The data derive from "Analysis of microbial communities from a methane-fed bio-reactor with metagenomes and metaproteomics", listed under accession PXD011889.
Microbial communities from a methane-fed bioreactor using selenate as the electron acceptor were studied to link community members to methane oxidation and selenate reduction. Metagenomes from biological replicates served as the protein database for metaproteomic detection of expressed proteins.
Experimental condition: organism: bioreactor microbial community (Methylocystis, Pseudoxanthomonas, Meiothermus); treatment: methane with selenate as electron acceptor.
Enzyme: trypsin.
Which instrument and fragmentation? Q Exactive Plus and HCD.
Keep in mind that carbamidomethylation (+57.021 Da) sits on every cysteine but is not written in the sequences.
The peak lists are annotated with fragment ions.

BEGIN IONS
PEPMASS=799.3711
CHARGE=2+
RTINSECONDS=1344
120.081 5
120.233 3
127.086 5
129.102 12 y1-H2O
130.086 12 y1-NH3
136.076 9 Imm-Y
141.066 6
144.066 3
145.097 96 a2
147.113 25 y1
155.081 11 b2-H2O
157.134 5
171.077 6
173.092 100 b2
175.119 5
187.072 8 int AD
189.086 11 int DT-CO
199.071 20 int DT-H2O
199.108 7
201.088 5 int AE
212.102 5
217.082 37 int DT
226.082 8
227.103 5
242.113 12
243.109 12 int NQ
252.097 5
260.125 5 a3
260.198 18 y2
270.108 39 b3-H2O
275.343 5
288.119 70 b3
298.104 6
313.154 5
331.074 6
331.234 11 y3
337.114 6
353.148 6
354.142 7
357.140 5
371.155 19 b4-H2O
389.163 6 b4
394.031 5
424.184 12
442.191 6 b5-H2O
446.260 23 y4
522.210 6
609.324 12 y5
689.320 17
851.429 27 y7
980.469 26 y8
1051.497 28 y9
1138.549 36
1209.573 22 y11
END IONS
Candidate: TADTASAENQYDALK (99%)
Modified residues: none | Formula: C66H104N18O28 | Precursor error: +0.6 ppm | Matched intensity: 77% | Bonds covered: 11 of 14 | From protein: Chaperone protein ClpB (clpB, A0A9W6GSE5) | Residues the ladder does not order: T1-A2, A5-S6, N9-Q10